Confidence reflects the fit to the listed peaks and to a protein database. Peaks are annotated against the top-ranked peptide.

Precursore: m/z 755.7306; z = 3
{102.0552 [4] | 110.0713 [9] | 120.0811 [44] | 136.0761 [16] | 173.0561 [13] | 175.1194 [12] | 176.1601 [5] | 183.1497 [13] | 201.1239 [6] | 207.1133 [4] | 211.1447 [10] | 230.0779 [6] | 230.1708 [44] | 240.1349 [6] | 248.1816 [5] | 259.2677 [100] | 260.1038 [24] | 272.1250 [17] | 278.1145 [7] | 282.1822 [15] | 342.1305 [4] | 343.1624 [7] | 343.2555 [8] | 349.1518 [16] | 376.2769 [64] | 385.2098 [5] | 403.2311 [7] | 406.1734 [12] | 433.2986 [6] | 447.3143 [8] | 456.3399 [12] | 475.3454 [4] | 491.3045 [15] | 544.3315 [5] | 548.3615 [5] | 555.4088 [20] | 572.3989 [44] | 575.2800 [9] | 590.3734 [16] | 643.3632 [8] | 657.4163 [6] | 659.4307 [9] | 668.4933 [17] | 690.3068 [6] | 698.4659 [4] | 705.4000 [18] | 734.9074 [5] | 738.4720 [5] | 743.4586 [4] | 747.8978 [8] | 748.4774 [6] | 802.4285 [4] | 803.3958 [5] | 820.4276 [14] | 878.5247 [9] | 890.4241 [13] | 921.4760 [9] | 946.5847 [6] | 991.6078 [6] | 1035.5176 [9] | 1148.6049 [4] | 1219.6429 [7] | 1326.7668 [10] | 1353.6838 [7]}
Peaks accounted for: 175.1194 y1 +R | 403.2311 y3 +LD | 575.2800 y5 +GD | 690.3068 y6 +D | 803.3958 y7 +L | 890.4241 y8 +S | 343.2555 b1 +(tmt)-L | 456.3399 b2 +I | 555.4088 b3 +V | 668.4933 b4 +L | 946.5847 b6 +YD | 136.0761 imm. Y | 230.1708 tag ion
Proposed peptide: (tmt)-LIVLYDSNDISLDGDLDR
Probability: 0.99
Precursor mass error: -1.7 ppm | Share of listed intensity explained: 21% | Backbone bonds with an ion: 11 of 17 | Protein match: Transketolase (tkt, P45694) | Position in protein: 179-196 | Neutral mass: 2264.170 Da | Order not shown by the fragments: Y5-D6, S7-I10, G14-D15, L16-D17

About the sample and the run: The sample analysed here came from Bacillus subtilis PY79. The sample: strain: PY79; material: mature spores; extract: high pH reversed-phase peptide fraction; fraction: 3. Enzyme used for proteolysis: trypsin. MS used: Orbitrap Fusion.